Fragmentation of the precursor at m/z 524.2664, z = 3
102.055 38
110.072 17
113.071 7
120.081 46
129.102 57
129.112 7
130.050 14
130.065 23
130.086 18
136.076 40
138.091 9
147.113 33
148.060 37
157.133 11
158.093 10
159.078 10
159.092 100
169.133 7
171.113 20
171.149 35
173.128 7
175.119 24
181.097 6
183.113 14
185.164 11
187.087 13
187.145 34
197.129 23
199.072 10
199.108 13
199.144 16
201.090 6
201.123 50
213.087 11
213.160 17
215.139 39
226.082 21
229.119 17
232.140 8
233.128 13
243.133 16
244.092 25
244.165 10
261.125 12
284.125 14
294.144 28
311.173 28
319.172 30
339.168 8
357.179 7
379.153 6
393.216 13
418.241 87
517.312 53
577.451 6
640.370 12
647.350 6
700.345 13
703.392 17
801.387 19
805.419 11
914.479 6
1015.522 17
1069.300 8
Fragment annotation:
imm(E)	102.055
y(1)-NH3	158.093
imm(W)	159.092
y(1)	175.119
a(2)	201.123
b(2)	229.119
y(2)	232.140
int PDA	284.125
y(3)	319.172
int PTAS	357.179
y(4)	418.241
y(5)	517.312
y(6)	703.392
Best hit: VEPTASPDAWVVSGR
Posterior probability: 99%
Other candidates: -
Mods: none; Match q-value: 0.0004; Source protein: Large ribosomal subunit assembly factor BipA (bipA, O07631); Position in protein: 349-363; Species: Bacillus subtilis; Precursor neutral mass: 1569.777 Da; Order taken from the database: V1-E2, P3-A9

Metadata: The sample analysed here came from Bacillus subtilis subsp. subtilis str. 168. The sample: strain: 168. Digestion: trypsin. Instrument | Q Exactive.